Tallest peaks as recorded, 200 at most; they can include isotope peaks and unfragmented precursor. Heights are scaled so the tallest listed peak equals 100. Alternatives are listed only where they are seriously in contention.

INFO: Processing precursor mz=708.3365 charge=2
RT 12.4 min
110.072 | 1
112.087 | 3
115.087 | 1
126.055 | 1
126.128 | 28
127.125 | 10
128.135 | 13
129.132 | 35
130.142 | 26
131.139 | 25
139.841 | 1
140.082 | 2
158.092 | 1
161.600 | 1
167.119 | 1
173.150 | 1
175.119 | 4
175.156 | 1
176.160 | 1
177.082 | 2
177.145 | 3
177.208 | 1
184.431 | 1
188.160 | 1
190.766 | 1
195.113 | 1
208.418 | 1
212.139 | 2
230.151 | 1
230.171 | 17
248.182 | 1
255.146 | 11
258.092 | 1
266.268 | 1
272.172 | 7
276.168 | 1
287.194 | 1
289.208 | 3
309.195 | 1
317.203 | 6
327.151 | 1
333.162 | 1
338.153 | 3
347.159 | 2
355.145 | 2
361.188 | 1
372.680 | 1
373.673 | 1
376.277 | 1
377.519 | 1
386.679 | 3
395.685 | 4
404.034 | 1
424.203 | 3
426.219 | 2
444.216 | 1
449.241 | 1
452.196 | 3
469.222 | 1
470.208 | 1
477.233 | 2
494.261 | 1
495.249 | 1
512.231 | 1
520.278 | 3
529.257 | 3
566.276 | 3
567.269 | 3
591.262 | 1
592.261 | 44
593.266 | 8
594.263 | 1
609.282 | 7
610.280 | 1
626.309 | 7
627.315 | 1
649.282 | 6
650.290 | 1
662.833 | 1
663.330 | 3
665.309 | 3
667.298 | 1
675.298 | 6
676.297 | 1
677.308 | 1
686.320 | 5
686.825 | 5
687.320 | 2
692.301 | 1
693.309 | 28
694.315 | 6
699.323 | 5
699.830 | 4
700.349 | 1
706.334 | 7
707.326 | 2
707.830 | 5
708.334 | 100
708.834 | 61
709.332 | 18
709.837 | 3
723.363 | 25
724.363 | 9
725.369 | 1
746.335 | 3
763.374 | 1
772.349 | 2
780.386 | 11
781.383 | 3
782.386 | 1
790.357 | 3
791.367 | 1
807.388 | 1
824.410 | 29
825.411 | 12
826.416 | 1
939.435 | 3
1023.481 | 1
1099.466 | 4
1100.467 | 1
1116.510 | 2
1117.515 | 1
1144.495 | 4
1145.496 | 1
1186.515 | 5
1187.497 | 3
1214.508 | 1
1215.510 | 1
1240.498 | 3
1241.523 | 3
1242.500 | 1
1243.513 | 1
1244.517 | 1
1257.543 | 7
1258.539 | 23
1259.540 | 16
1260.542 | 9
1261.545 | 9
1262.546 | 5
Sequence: [+229.1629]-SC[+57.0215]DTPPPC[+57.0215]PR - 0.99
Modified residues: a TMT 6/10/11-plex tag on the N-terminus, carbamidomethylation on C2 and carbamidomethylation on C8
Calculated mass: 1414.6536 Da
Intensity explained: 75%
Backbone bonds with an ion: 8 of 9
Fragment ions:
112.087 imm(R-NH3)
126.128 reporter
127.125 reporter
128.135 reporter
129.132 reporter
130.142 reporter
131.139 reporter
158.092 y1-NH3
167.119 int. PP-CO
175.119 y1
195.113 int. PP
230.171 tag ion
255.146 y2-NH3
258.092 int. PC[+57.0215]
272.172 y2
289.208 a1
317.203 b1
355.145 int. PPC[+57.0215]
449.241 a2
452.196 int. PPPC[+57.0215]
477.233 b2
512.231 y4-NH3
529.257 y4
592.261 b3
593.266 b3 iso1
609.282 y5-NH3
610.280 y5-NH3 iso1
626.309 y5
627.315 y5 iso1
665.309 a4
675.298 b4-H2O
676.297 b4-H2O iso1
693.309 b4
694.315 b4 iso1
699.323 parent-H2O++
699.830 parent-H2O++ iso1
706.334 y6-NH3
708.334 parent++
708.834 parent++ iso1
709.332 parent++ iso2
709.837 parent++ iso3
723.363 y6
724.363 y6 iso1
725.369 y6 iso2
772.349 b5-H2O
790.357 b5
791.367 b5 iso1
807.388 y7-NH3
824.410 y7
825.411 y7 iso1
826.416 y7 iso2
939.435 y8
1099.466 y9
1100.467 y9 iso1
1116.510 a8
1117.515 a8 iso1
1144.495 b8
1145.496 b8 iso1

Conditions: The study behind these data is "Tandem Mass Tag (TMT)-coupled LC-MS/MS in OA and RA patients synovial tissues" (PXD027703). Material from Homo sapiens was analysed. Sample details: run type: fraction series; material: synovial tissue; mixed groups: rheumatoid arthritis pools and osteoarthritis pools; extract: high pH reversed-phase peptide fraction. The protein sample was treated with trypsin for digestion. Instrument = Q Exactive; fragmentation = HCD.